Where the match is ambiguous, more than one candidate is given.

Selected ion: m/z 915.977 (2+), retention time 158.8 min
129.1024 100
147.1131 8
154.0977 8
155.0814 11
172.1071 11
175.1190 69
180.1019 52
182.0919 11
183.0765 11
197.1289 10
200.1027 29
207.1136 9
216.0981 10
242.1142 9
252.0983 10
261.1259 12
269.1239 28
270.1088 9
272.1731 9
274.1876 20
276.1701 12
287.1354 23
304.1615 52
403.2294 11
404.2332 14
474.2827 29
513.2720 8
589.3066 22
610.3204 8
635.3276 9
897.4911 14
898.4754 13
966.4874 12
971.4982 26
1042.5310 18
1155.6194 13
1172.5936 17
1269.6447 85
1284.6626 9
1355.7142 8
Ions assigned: 175.1190 y1 +R, 304.1615 y2 +E, 1172.5936 y11, 1269.6447 y12 +P, 635.3276 y12++, 200.1027 b2 +QA, 287.1354 b3 +S, 182.0919 b2-H2O, 183.0765 b2-NH3, 269.1239 b3-H2O, 270.1088 b3-NH3, 172.1071 a2, 276.1701 FK internal, 610.3204 PPTSNI internal
Putative IDs:
* QASFKPPTSNIALGDER (90%)
Modifications: none | Bond coverage: 6 of 16 | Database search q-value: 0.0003 | Protein: EF-hand domain-containing protein (CHLRE_10g466650v5, A8I1S7) | Location: 92-108 | Organism: Chlamydomonas reinhardtii | Cleavage: one end was not made by the enzyme | Order not shown by the fragments: Q1-A2, F4-K5, P7-D15

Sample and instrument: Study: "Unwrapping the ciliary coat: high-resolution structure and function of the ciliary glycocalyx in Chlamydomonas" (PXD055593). Sample species: Chlamydomonas reinhardtii. The sample: strain: M32; genotype: wild type; material: isolated cilia. Digestion enzyme: trypsin. MS/MS on Q Exactive HF, fragmentation by HCD.